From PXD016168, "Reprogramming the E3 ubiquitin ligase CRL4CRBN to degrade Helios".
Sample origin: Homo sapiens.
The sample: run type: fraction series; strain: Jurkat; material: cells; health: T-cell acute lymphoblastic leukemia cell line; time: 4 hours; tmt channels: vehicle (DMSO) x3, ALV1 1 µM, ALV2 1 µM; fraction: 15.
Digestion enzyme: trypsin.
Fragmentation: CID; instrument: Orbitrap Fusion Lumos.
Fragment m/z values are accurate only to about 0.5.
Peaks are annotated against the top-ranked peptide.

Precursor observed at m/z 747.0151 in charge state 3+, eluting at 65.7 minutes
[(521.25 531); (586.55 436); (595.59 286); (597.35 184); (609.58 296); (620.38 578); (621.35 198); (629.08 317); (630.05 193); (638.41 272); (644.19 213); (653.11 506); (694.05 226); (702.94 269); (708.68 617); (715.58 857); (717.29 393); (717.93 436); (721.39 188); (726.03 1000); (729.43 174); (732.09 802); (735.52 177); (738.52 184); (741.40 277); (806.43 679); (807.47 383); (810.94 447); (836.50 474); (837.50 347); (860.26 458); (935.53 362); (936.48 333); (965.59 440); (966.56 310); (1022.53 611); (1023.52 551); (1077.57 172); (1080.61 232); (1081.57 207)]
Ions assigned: y4 521.25 | b8++ 609.58 | y5 620.38 | y5 isotope 621.35 | b9++ 653.11 | b10++ 717.29 | b4 721.39 | precursor-H2O+++ 741.40 | y6 806.43 | y6 isotope 807.47 | b5 836.50 | b12++ 860.26 | y7 935.53 | b6 965.59 | b6 isotope 966.56 | y8 1022.53 | b7 1080.61
Ranked matches:
1. (+229.16)-YTVQDES(+27.99)HSEWVSC(+57.02)VR - 0.85
PTMs: a TMT 6/10/11-plex tag on the N-terminus, formylation on S7 and carbamidomethylation on C14 | Molecular formula: C93[13C]4H144N25[15N]O33S | Theoretical neutral mass: 2238.0214 Da | Error: +0.9 ppm | Share of listed intensity explained: 44% | Cleavages seen: 9 of 15 | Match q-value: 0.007 | Protein's organism: Homo sapiens | Measured neutral mass: 2238.023 Da | Order not shown by the fragments: Y1-Q4, S13-R16